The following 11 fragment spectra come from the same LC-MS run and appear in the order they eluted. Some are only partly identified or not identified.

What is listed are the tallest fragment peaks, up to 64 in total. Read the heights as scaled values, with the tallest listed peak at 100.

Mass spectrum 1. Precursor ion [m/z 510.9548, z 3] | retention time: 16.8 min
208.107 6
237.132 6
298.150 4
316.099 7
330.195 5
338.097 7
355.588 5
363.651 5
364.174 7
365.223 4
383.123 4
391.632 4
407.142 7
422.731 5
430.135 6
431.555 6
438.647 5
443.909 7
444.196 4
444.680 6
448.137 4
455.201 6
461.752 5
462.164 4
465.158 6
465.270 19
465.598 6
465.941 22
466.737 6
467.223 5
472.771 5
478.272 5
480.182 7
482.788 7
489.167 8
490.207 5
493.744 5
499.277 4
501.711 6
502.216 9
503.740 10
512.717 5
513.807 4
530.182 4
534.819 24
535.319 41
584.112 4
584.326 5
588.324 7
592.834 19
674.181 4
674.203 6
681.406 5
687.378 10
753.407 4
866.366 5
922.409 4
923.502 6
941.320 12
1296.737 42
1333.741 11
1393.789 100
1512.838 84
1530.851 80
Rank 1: HPLDKPRPTGVTGR (confidence 90%)
Explained intensity: 38%; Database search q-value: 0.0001; Protein's organism: Caulobacter vibrioides
Peak assignments: 687.378 y7, 534.819 y10^2, 1296.737 y12, 1393.789 y13, 465.270 y13^3, 923.502 y9-NH3, 330.195 b3-H2O, 1530.851 parent

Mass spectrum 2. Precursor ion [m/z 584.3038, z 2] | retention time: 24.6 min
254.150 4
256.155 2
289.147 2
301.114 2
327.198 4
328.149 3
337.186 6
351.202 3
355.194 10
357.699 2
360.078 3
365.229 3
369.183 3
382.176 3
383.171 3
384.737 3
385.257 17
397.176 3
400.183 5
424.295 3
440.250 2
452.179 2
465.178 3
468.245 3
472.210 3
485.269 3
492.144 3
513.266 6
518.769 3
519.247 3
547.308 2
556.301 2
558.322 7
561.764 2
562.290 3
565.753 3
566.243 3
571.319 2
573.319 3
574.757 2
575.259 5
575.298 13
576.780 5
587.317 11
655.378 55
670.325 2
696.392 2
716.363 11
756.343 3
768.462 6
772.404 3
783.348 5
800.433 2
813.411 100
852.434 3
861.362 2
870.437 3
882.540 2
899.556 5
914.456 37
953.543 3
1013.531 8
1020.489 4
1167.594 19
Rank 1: GPVTPESDPIR (confidence 99%)
Explained intensity: 53%; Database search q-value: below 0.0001; Protein's organism: Caulobacter vibrioides
Peak assignments: 385.257 y3, 587.317 y5, 716.363 y6, 813.411 y7, 914.456 y8, 1013.531 y9, 254.150 b3, 355.194 b4, 783.348 b8, 337.186 b4-H2O, 575.298 parent-H2O^2, 1167.594 parent, 328.149 internal TPE
Further peaks fit a co-eluting peptide: VDGQLPPGVTGK, 2+, precursor 584.32. Ions: 400.183 b4, 513.266 b5, 558.322 y6, 655.378 y7, 768.462 y8, 953.543 y10

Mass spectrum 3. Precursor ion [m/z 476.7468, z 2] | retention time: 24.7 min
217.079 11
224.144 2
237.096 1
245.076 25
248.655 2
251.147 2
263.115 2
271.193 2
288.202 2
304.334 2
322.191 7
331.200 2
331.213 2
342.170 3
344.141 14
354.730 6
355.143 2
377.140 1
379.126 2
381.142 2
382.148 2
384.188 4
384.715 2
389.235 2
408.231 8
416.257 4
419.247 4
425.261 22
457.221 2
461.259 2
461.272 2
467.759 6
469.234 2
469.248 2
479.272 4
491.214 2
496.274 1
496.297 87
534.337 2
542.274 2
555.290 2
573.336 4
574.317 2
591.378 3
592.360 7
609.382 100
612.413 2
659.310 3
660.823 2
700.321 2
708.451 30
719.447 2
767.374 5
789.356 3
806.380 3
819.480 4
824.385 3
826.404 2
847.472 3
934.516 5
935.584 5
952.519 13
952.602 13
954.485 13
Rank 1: KGPDFNFK (confidence 90%)
Explained intensity: 5%; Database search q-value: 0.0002; Protein's organism: Caulobacter vibrioides
Peak assignments: 555.290 y4, 767.374 y6, 384.188 y6^2, 824.385 y7, 659.310 b6, 806.380 b7, 789.356 b7-NH3
Further peaks fit a co-eluting peptide: DEVIAHLR, 2+, precursor 476.76. Ions: 245.076 b2, 288.202 y2, 425.261 y3, 496.297 y4, 609.382 y5, 708.451 y6

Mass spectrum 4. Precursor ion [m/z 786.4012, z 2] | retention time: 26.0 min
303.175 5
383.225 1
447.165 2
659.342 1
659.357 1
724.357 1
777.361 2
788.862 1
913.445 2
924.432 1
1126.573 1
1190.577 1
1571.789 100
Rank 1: GPARPATFDIQDGAR (confidence 60%)
Peak assignments: 303.175 y3, 659.342 y6, 1190.577 y11, 913.445 b9, 1571.789 parent

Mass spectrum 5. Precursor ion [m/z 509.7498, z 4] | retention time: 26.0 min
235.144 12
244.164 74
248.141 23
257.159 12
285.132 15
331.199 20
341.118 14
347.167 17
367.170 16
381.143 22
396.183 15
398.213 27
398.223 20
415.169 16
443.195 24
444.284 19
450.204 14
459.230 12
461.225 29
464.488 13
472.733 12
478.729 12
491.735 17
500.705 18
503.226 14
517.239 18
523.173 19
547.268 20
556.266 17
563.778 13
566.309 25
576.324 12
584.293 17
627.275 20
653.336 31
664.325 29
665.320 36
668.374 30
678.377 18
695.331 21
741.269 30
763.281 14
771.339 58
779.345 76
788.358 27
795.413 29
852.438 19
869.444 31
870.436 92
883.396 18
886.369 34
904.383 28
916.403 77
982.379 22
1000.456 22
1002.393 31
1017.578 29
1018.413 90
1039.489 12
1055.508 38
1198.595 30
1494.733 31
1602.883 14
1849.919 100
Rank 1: ADPLFHASAAGQSDSHLSPK (confidence 90%)
Explained intensity: 28%; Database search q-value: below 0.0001; Protein's organism: Caulobacter vibrioides
Peak assignments: 244.164 y2, 331.199 y3, 444.284 y4, 668.374 y6, 870.436 y8, 1055.508 y10, 563.778 y11^2, 547.268 y16^3, 1849.919 y18, 852.438 y8-H2O, 788.358 b16-NH3^2, 367.170 internal HASA, 566.309 internal PLFHA

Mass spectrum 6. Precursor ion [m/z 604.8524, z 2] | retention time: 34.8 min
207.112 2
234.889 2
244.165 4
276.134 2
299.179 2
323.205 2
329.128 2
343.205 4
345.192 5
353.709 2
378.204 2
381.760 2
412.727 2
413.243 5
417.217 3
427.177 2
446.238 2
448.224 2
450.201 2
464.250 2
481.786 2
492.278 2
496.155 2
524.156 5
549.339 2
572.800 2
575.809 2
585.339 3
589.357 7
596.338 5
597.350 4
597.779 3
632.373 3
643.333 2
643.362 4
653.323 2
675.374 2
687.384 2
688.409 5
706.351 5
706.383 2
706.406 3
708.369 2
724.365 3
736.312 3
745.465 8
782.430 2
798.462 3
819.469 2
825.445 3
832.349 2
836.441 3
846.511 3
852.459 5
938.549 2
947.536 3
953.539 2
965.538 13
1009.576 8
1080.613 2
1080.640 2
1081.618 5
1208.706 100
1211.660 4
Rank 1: KAYTLQFLPK (confidence 99%)
Explained intensity: 57%; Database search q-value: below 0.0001; Protein's organism: Caulobacter vibrioides
Peak assignments: 244.165 y2, 632.373 y5, 745.465 y6, 846.511 y7, 1009.576 y8, 1080.613 y9, 464.250 b4, 852.459 b7, 965.538 b8, 345.192 b3-H2O, 446.238 b4-H2O, 687.384 b6-H2O, 947.536 b8-H2O, 596.338 parent-NH3^2, 1208.706 parent, 378.204 internal YTL

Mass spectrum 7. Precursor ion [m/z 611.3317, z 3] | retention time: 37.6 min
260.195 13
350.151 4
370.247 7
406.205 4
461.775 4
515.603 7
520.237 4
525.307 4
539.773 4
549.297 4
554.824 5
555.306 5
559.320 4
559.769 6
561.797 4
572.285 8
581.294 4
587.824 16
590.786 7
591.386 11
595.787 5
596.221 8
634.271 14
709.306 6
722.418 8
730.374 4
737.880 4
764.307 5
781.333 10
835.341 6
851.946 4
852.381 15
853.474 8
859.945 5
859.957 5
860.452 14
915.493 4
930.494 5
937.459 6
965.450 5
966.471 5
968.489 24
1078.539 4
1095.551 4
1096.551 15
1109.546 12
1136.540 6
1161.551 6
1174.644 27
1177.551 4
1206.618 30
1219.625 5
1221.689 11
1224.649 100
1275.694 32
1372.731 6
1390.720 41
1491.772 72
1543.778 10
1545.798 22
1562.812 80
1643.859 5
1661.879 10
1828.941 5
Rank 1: LGVATDTGAVGFMIRPAR (confidence 90%)
Explained intensity: 41%; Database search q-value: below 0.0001; Protein's organism: Caulobacter vibrioides
Peak assignments: 559.320 y10^2, 1174.644 y11, 587.824 y11^2, 1275.694 y12, 1390.720 y13, 1491.772 y14, 1562.812 y15, 1661.879 y16, 859.957 y17^2, 930.494 y8-NH3, 1372.731 y13-H2O, 737.880 y14-NH3^2, 1545.798 y15-NH3, 1643.859 y16-H2O

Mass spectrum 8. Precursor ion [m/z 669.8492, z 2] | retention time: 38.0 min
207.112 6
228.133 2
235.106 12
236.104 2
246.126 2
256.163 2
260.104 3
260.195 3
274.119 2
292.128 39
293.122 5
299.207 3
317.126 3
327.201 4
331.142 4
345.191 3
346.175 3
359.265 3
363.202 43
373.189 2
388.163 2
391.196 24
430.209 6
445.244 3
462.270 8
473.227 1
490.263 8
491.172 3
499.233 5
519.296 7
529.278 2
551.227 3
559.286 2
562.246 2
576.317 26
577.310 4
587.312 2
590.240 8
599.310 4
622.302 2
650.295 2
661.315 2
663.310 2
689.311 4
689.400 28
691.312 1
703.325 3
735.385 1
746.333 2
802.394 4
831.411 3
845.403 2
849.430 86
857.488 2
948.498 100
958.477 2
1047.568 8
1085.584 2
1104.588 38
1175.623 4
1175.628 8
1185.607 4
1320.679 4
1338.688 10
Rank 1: YAGVVC[Carbamidomethyl]LGC[Carbamidomethyl]VIK (confidence 99%)
Explained intensity: 85%; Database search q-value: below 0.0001; Protein's organism: Caulobacter vibrioides
Peak assignments: 260.195 y2, 359.265 y3, 519.296 y4, 576.317 y5, 689.400 y6, 849.430 y7, 948.498 y8, 1047.568 y9, 1104.588 y10, 1175.628 y11, 235.106 b2, 292.128 b3, 391.196 b4, 490.263 b5, 650.295 b6, 559.286 y5-NH3, 274.119 b3-H2O, 373.189 b4-H2O, 802.394 b8-H2O, 207.112 a2, 363.202 a4, 462.270 a5, 622.302 a6, 1338.688 parent, 228.133 internal AGV, 256.163 internal GVV, 260.104 internal VC[Carbamidomethyl], 317.126 internal GC[Carbamidomethyl]V, 327.201 internal AGVV, 331.142 internal C[Carbamidomethyl]LG, 430.209 internal VC[Carbamidomethyl]LG, 491.172 internal C[Carbamidomethyl]LGC[Carbamidomethyl]

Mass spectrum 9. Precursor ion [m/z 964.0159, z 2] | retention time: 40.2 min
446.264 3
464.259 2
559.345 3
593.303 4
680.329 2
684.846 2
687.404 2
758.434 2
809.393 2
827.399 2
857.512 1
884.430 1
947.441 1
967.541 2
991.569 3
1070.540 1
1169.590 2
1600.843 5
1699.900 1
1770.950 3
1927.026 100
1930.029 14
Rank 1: GVAVHESFGSVVAQIAEVK (confidence 99%)
Explained intensity: 88%; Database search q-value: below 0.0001; Protein's organism: Caulobacter vibrioides
Peak assignments: 446.264 y4, 559.345 y5, 687.404 y6, 758.434 y7, 857.512 y8, 1600.843 y15, 1699.900 y16, 1770.950 y17, 464.259 b5, 593.303 b6, 680.329 b7, 827.399 b8, 884.430 b9, 1070.540 b11, 1169.590 b12, 684.846 b14^2, 809.393 b8-H2O, 1927.026 parent

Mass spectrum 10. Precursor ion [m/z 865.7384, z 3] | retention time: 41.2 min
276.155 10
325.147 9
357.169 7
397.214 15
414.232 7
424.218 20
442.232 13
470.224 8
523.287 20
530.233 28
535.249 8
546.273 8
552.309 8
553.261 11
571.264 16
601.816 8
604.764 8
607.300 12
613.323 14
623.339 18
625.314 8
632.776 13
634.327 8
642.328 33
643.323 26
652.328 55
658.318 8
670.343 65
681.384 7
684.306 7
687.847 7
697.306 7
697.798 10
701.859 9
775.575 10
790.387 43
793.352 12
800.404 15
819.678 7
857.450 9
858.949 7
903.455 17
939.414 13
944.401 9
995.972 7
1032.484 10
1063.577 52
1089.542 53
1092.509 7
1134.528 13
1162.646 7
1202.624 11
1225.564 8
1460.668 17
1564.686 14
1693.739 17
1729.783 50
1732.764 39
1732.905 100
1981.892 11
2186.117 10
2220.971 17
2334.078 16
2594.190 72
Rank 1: VYLHTGEYEDGELGELFIDMHK (confidence 90%)
Explained intensity: 19%; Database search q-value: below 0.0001; Protein's organism: Caulobacter vibrioides
Peak assignments: 530.233 y4, 643.323 y5, 790.387 y6, 1089.542 y9, 1202.624 y10, 601.816 y10^2, 1981.892 y17, 800.404 b7, 1092.509 b9, 632.776 b11^2, 697.306 b12^2, 625.314 y5-H2O

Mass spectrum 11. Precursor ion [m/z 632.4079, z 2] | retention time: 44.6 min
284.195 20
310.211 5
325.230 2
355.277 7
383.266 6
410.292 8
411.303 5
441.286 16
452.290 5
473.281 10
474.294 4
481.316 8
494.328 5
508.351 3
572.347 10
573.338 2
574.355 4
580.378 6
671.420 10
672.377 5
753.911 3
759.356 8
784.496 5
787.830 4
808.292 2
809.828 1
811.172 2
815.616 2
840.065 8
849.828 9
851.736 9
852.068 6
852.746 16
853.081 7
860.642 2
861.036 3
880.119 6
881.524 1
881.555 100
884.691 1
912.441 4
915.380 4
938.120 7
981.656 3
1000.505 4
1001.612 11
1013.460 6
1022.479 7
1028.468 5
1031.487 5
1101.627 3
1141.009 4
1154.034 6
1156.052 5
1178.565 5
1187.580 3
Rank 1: AVLVPLVVVAAGR (confidence 99%)
Explained intensity: 44%; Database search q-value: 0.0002; Protein's organism: Caulobacter vibrioides
Peak assignments: 473.281 y5, 572.347 y6, 671.420 y7, 784.496 y8, 881.555 y9, 441.286 y9^2, 284.195 b3, 383.266 b4, 310.211 internal LVP, 508.351 internal PLVVV

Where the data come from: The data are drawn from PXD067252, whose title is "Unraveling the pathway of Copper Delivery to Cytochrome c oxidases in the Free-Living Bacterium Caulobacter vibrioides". The biological material was derived from Caulobacter vibrioides NA1000. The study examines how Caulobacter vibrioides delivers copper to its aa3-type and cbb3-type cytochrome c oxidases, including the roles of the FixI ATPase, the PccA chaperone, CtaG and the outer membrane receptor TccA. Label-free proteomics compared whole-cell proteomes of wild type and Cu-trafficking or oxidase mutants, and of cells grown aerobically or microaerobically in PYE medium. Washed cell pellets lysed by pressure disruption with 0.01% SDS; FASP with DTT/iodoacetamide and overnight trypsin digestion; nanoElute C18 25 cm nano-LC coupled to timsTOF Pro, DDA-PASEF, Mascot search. The digesting enzyme was trypsin. Data were collected on timsTOF Pro.